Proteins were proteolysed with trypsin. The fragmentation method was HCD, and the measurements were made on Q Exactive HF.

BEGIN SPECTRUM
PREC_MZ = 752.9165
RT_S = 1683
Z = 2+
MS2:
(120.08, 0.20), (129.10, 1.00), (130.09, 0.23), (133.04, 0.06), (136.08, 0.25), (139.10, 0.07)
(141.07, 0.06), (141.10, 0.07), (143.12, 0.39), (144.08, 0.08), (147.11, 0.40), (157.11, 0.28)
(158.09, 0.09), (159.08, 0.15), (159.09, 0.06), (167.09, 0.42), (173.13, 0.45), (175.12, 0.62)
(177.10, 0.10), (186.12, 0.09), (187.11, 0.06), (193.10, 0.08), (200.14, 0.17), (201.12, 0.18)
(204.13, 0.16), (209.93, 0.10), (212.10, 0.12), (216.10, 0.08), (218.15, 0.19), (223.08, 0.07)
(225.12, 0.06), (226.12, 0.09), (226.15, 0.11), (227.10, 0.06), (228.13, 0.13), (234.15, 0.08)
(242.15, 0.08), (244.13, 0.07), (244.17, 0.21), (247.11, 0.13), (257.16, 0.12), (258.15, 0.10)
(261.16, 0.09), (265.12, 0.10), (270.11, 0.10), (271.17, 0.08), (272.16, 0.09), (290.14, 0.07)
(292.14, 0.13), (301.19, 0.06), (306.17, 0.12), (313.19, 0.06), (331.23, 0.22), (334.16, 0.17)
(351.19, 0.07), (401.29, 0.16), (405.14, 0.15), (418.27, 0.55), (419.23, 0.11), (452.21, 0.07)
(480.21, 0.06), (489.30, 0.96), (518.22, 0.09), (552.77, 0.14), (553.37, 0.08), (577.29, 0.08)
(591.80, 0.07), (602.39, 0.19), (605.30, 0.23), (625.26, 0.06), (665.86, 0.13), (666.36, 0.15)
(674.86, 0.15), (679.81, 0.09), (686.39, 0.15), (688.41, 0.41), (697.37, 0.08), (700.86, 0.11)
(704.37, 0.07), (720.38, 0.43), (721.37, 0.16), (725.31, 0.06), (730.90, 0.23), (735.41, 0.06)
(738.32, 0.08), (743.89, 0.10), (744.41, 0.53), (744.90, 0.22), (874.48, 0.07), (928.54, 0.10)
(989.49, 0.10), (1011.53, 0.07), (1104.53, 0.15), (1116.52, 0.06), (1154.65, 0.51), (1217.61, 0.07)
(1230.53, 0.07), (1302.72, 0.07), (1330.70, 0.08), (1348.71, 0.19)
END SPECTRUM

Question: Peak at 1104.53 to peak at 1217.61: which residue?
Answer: The interval measures 113.08 and matches leucine or isoleucine (L/I), residue mass 113.08.

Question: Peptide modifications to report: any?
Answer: Yes, carbamidomethylation on H2.

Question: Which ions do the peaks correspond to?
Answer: y1-H2O = 157.11, y1-NH3 = 158.09, y1 = 175.12, y2-NH3 = 271.17, b2-NH3 = 334.16, b2 = 351.19, y3 = 401.29, b9(2+) = 552.77, b4 = 577.29, b11(2+) = 665.86, y11-NH3(2+) = 666.36, y11(2+) = 674.86, prec-NH3(2+) = 744.41, y8 = 928.54, b9 = 1104.53, y10 = 1154.65, b10 = 1217.61, b11 = 1330.70, y11 = 1348.71

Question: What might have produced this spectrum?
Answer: RH(cam)PELSTPELLR
Conf.: fairly high
Also possible: none

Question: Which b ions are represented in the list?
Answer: b2, b4, b9, b10 and b11.

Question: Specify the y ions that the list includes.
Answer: y1, y3, y8, y10 and y11.

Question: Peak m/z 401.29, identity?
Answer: For m/z 401.29, the assignment is y3: the last 3 residues (LLR), charge 1+.